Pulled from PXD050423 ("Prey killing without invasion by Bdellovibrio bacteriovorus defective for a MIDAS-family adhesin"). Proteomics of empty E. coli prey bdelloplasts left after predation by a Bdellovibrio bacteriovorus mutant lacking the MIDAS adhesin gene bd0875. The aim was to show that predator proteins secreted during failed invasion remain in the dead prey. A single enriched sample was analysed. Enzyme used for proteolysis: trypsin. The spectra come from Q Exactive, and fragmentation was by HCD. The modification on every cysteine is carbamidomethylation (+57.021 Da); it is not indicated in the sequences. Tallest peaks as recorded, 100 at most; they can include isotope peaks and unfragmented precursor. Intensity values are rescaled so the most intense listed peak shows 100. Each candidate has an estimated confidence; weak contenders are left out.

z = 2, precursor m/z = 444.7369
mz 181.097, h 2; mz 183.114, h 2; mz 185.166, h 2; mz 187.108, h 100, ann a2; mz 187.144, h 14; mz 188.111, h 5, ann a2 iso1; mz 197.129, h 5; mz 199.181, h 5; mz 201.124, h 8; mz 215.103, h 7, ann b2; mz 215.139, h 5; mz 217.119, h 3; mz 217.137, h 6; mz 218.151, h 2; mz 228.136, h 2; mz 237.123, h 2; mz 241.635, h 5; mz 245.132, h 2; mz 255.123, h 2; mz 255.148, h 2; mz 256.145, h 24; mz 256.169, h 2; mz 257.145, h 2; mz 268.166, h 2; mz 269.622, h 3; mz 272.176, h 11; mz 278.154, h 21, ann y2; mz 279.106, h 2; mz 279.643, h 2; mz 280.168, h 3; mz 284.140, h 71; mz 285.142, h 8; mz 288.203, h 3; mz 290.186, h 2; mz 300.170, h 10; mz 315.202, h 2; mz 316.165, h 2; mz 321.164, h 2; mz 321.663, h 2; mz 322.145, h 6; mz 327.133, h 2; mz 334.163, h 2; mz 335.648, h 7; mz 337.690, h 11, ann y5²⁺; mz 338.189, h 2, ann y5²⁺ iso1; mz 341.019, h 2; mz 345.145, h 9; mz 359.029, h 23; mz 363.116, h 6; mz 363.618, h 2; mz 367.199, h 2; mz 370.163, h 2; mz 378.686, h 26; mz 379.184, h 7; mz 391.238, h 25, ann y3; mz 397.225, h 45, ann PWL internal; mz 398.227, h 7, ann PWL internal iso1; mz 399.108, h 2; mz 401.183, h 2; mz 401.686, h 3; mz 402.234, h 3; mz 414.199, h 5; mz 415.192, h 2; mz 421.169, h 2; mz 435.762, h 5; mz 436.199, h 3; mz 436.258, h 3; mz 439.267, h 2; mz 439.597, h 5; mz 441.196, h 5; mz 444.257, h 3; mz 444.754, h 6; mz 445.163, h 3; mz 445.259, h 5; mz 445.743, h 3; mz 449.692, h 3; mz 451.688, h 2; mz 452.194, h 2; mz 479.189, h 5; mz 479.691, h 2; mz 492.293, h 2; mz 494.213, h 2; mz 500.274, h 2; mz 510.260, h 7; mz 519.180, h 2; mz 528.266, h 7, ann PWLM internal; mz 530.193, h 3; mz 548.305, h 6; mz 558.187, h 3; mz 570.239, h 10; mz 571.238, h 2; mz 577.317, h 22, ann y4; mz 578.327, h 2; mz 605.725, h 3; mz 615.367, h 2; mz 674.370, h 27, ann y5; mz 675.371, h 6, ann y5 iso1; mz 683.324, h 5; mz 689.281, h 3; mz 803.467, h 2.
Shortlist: {"DVPWLMK": 0.75, "something else": 0.25}
Measured neutral mass: 887.459 Da